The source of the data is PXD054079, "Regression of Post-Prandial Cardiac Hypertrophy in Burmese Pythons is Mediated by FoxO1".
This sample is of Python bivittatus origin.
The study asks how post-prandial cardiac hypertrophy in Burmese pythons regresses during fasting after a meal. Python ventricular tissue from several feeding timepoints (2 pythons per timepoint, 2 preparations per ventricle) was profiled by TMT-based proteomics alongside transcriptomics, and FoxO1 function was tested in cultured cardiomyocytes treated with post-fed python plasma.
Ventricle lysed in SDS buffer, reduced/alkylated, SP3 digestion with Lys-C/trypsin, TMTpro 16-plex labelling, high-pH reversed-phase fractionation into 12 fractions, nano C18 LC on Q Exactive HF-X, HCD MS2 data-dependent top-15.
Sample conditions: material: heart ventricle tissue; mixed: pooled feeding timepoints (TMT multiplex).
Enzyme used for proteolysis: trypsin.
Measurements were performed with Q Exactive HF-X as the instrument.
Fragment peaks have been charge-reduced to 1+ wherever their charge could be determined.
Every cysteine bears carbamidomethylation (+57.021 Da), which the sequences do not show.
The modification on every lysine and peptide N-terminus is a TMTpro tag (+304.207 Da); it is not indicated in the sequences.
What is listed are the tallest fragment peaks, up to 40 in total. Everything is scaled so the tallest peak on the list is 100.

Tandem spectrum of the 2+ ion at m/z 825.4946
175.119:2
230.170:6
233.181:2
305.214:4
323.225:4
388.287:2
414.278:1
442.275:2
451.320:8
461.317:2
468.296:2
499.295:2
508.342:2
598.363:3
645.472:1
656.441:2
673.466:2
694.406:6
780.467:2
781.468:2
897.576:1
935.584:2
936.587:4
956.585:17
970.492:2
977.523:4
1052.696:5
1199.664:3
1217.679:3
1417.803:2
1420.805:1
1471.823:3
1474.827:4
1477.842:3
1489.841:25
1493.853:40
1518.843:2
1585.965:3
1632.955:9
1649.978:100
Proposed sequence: RLVPADNEK
Probability correct: 0.98
PTMs: only the fixed ones
Precursor mass error: -0.7 ppm
Explained intensity: 51%
Cleavages seen: 4 of 8
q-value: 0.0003
Source protein: Acetyltransferase component of pyruvate dehydrogenase complex (DLAT, A0A9F5ITD0)
Precursor neutral mass: 1648.975 Da
Residues the ladder does not order: L2-V3, P4-D6, N7-E8
Peak labels: 451.320 y1 | 694.406 y3 | 977.523 y6 | 461.317 b1 | 673.466 b3 | 956.585 b6 | 1199.664 b8 | 656.441 b3-17 | 645.472 a3 | 1649.978 parent | 305.214 tag ion